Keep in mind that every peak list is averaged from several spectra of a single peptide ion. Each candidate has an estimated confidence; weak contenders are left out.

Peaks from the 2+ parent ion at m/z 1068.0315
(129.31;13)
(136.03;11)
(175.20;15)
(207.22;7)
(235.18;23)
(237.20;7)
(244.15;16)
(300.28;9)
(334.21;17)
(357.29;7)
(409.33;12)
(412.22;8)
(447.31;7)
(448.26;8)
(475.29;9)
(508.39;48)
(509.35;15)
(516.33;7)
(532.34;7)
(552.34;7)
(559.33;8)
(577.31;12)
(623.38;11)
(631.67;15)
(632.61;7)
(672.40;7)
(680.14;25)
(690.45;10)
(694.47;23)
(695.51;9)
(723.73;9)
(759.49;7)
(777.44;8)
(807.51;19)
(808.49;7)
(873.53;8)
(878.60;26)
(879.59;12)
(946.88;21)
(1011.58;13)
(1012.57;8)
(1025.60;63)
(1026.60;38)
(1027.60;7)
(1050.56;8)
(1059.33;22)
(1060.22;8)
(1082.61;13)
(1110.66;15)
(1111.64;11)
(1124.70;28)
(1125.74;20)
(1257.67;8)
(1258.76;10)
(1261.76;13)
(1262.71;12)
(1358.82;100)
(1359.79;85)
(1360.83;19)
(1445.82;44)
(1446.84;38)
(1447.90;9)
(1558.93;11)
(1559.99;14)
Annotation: 175.20 y1 +R, 409.33 y3 +AY, 508.39 y4 +V, 623.38 y5 +D, 694.47 y6 +A, 807.51 y7 +I, 878.60 y8 +A, 1025.60 y9 +F, 1124.70 y10 +V, 1261.76 y11 +H, 631.67 y11(2+), 1358.82 y12 +P, 680.14 y12(2+), 1445.82 y13 +S, 723.73 y13(2+), 1558.93 y14 +L, 946.88 y17(2+) +FGE, 129.31 b2 +GA, 244.15 b3 +D, 448.26 b5 +FG, 577.31 b6 +E, 690.45 b7 +L, 777.44 b8 +S, 1011.58 b10 +PH, 1110.66 b11 +V, 1257.67 b12 +F, 559.33 b6-18, 672.40 b7-18, 759.49 b8-18, 1082.61 a11, 1059.33 p-18(2+), 136.03 immonium Y, 509.35 y4+i, 695.51 y6+i, 808.49 y7+i, 879.59 y8+i, 1012.57 b10+i, 1026.60 y9+i, 1111.64 b11+i, 1125.74 y10+i, 1262.71 y11+i, 1359.79 y12+i, 1446.84 y13+i
Best match: GADFGELSPHVFAIADVAYR
Est. probability: 99%
Mods: none
Calculated mass: 2134.0484 Da
Share of listed intensity explained: 82%
Bonds covered: 16 of 19
Order not shown by the fragments: G1-A2, F4-G5, A18-Y19

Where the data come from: Sample species: Zea mays. Fragmentation: HCD. Low-resolution MS/MS; allow 0.5 m/z on fragment masses.